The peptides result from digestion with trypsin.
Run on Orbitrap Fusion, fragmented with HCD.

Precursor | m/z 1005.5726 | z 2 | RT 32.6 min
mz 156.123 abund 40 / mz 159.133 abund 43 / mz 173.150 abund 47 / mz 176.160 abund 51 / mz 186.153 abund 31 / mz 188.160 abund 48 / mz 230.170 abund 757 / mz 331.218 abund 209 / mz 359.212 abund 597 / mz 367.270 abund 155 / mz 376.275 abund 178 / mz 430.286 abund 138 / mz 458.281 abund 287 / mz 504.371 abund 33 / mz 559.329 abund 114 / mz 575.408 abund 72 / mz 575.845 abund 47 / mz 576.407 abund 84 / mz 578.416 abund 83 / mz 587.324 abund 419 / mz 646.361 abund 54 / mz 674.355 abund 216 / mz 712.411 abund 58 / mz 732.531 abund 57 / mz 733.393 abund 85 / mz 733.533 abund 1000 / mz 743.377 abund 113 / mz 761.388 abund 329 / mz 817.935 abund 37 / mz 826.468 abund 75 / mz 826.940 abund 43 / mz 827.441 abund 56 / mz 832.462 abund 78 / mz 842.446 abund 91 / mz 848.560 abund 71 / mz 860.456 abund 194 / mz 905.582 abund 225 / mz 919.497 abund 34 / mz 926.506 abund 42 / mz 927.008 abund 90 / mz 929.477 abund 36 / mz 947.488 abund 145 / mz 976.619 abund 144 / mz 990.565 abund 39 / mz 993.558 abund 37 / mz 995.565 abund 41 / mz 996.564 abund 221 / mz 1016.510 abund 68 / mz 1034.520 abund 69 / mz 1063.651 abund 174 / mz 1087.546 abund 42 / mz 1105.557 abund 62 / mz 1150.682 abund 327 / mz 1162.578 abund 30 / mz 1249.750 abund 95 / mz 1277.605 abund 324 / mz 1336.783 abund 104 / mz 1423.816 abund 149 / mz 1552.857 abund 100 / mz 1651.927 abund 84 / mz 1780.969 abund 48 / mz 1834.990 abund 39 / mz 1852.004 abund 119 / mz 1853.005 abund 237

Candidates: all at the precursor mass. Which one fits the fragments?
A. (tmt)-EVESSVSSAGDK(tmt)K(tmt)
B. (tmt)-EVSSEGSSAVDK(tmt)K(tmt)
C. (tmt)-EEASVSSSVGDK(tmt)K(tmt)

Option A, (tmt)-EVESSVSSAGDK(tmt)K(tmt).

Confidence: 0.99
Assignments: 376.275 is y1 | 733.533 is y2 | 848.560 is y3 | 905.582 is y4 | 976.619 is y5 | 1063.651 is y6 | 1150.682 is y7 | 575.845 is y7(2+) | 1249.750 is y8 | 1336.783 is y9 | 1423.816 is y10 | 712.411 is y10(2+) | 1552.857 is y11 | 1651.927 is y12 | 826.468 is y12(2+) | 359.212 is b1 | 458.281 is b2 | 587.324 is b3 | 674.355 is b4 | 761.388 is b5 | 860.456 is b6 | 947.488 is b7 | 1034.520 is b8 | 1105.557 is b9 | 1162.578 is b10 | 1277.605 is b11 | 817.935 is b12(2+) | 743.377 is b5-H2O | 842.446 is b6-H2O | 929.477 is b7-H2O | 1016.510 is b8-H2O | 1087.546 is b9-H2O | 331.218 is a1 | 430.286 is a2 | 559.329 is a3 | 646.361 is a4 | 733.393 is a5 | 832.462 is a6 | 919.497 is a7 | 996.564 is p-H2O(2+) | 230.170 is intact tag